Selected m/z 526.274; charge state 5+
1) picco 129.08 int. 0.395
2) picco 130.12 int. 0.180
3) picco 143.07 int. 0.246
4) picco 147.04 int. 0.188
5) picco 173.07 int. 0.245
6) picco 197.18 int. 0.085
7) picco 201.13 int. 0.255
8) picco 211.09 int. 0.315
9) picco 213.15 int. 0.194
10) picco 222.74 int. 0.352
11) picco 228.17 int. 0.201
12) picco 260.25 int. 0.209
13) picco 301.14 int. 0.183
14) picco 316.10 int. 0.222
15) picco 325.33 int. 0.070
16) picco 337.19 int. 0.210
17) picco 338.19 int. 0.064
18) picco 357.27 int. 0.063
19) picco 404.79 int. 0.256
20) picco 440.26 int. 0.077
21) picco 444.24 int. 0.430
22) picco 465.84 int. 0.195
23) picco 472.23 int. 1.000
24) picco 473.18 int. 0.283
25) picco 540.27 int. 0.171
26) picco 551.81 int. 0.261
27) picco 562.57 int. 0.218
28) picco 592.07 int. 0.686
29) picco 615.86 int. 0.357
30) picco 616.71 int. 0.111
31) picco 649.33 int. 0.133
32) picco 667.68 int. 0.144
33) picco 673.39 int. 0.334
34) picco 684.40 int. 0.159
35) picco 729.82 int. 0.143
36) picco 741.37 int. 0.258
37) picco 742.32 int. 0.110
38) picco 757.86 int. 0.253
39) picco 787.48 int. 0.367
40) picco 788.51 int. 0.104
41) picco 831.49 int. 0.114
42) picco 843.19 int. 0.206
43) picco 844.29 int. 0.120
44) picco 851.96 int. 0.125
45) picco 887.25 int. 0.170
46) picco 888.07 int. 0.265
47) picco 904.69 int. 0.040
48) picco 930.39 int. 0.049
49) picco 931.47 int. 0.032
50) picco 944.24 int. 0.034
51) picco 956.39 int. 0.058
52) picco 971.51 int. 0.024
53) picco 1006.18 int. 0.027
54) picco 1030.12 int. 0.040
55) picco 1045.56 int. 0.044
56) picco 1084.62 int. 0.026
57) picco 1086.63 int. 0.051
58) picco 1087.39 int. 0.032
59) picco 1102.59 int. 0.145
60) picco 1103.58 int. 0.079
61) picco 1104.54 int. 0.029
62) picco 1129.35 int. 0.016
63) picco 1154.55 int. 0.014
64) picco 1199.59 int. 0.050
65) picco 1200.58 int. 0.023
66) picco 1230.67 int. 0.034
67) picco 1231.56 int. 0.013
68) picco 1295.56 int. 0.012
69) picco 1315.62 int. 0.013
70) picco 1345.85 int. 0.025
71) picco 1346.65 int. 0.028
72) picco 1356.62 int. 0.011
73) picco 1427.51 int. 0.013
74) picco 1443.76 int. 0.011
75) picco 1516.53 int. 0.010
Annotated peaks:
147.04 → y1
260.25 → y2
673.39 → y5
337.19 → y5 2+
831.49 → y7
930.39 → y8
465.84 → y8 2+
1045.56 → y9
1102.59 → y10
551.81 → y10 2+
1230.67 → y11
615.86 → y11 2+
1345.85 → y12
729.82 → y13 2+
787.48 → y14 2+
851.96 → y15 2+
592.07 → y16 3+
944.24 → y17 2+
1030.12 → y19 2+
228.17 → b2
325.33 → b3
472.23 → b4
684.40 → b6
741.37 → b7
129.08 → y1-H2O
1084.62 → y10-H2O
211.09 → b2-NH3
444.24 → a4
473.18 → b4 M+1
742.32 → b7 M+1
931.47 → y8 M+1
1103.58 → y10 M+1
1231.56 → y11 M+1
Proposed sequence: ARPFPDGLAEDIDKGDVSARQELK
Match probability: 99%
Modified residues: none
Elemental formula: C113H183N33O39
Explained intensity: 59%
Backbone bonds with an ion: 19 of 23
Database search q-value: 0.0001
Precursor neutral mass: 2626.334 Da
Order taken from the database: A1-R2, S18-A19, R20-E22

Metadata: The sample originates from Xenopus laevis. The sample: material: egg extract; extract: biotinylated H3.3 N-terminal tail peptide pull-down, streptavidin beads. Cleavage enzyme: trypsin. The instrument in this experiment was Orbitrap Fusion; ions were fragmented by HCD. Fragment tolerance: 0.5 m/z.